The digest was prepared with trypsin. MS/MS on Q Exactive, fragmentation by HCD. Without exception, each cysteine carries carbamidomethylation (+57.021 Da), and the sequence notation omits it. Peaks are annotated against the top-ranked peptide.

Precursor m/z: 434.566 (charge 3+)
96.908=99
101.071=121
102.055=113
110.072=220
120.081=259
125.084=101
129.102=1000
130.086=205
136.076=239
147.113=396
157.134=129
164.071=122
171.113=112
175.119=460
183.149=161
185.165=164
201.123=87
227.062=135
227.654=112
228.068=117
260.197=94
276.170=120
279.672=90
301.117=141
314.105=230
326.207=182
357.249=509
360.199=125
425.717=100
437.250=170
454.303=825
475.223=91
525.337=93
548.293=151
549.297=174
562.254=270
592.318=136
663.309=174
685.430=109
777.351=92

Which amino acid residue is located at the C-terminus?
Residue: lysine (K).

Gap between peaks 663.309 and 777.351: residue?
Observed difference: 114.042. Matching residue: asparagine (N). Residue mass: 114.043.

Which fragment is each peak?
147.113 = y1 +K; 260.197 = y2 +L; 357.249 = y3 +P; 454.303 = y4 +P; 227.654 = y4++; 525.337 = y5 +A; 276.170 = b2 +KF; 663.309 = b6; 777.351 = b7 +N; 129.102 = y1-H2O; 130.086 = y1-NH3; 101.071 = imm Q; 120.081 = imm F

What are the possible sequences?
- KFSGQDNAPPLK - very strong, 99%

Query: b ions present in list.
b2, b6 and b7.